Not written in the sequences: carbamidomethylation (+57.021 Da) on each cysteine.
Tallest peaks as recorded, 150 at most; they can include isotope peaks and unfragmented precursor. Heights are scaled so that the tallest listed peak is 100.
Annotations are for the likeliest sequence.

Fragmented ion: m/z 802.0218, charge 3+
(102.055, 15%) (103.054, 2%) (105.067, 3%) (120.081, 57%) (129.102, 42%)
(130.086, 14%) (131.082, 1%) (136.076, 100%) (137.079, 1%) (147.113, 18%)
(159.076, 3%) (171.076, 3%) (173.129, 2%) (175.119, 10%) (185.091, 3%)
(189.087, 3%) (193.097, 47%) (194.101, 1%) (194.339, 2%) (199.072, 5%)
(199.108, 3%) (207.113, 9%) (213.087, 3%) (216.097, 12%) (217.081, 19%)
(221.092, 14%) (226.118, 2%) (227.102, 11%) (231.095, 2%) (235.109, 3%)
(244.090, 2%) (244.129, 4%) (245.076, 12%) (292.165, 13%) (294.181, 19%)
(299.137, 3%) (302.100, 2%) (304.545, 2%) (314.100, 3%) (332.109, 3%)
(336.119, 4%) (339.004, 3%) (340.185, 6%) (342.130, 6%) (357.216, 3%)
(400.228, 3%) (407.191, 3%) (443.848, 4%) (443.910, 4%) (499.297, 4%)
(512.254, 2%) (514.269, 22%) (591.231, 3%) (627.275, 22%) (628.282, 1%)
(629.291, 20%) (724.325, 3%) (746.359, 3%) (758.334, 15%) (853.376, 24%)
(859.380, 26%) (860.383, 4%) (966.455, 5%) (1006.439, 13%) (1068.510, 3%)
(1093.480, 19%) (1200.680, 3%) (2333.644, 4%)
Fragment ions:
147.113,y1
294.181,y2
514.269,y4
629.291,y5
758.334,y6
859.380,y7
1093.480,y9
221.092,b2
512.254,b4
627.275,b5
724.325,b6
853.376,b7
966.455,b8
129.102,y1-18
130.086,y1-17
193.097,a2
185.091,int DP-28
189.087,int TD-28
199.072,int TD-18
199.108,int PE-28
207.113,int SF-28
213.087,int DP
217.081,int TD
227.102,int PE
231.095,int TE
235.109,int SF
244.129,int KD
245.076,int DE
292.165,int YK
302.100,int EDG
314.100,int DES-18
332.109,int DES
336.119,int DGY
340.185,int PEL
342.130,int DPE
407.191,int YKD
102.055,Imm-E
120.081,Imm-F
136.076,Imm-Y
137.079,Imm-Y 13C
194.101,a2 13C
628.282,b5 13C
860.383,y7 13C
Top candidate: GYYKDPELTDESFTEDGYFK [firm]
Calculated mass: 2403.0431 Da
Precursor mass error: +0.2 ppm
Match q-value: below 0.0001
Protein: AMP-binding enzyme (FUT82_16200, A0A0B7GZZ9)
Location: 389-408
Precursor neutral mass: 2403.044 Da
Order taken from the database: G1-Y2, Y3-K4, T9-E11, S12-F13, G17-Y18

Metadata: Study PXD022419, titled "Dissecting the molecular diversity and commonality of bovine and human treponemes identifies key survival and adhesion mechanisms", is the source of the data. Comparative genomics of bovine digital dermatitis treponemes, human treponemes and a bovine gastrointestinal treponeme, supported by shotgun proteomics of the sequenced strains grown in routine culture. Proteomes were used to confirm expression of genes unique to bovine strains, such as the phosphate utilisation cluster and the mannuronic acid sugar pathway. For digestion, trypsin was used. Spectra from Q Exactive.